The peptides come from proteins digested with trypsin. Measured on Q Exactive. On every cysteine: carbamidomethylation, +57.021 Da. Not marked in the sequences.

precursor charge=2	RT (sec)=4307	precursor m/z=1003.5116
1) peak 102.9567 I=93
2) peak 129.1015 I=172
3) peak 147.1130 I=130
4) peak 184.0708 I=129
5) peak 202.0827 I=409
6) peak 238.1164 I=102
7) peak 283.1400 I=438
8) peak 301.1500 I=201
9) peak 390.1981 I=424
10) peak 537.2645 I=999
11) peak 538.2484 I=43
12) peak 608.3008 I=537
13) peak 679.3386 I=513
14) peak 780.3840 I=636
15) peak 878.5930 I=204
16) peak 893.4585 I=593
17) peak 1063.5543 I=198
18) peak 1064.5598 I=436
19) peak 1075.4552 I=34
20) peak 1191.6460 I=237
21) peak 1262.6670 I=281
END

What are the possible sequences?
1. NSVGGVETAQGILTAAFGGEK 0.99

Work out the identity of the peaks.
129.1015 -> y1-H2O+, 147.1130 -> y1+, 184.0708 -> b2-H2O+, 202.0827 -> b2+, 283.1400 -> b3-H2O+, 301.1500 -> b3+, 390.1981 -> y4+, 537.2645 -> y5+, 608.3008 -> y6+, 679.3386 -> y7+, 780.3840 -> y8+, 893.4585 -> y9+, 1191.6460 -> y12+, 1262.6670 -> y13+

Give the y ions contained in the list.
y1, y4, y5, y6, y7, y8, y9, y12 and y13.

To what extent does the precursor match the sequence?
With a calculated m/z of 1003.5131, the error comes to -1.5 ppm.

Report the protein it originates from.
Flagellar motor switch protein FliG (HMPREF9195_02077, A0AA87TFS7, Treponema medium), residues 88 to 108.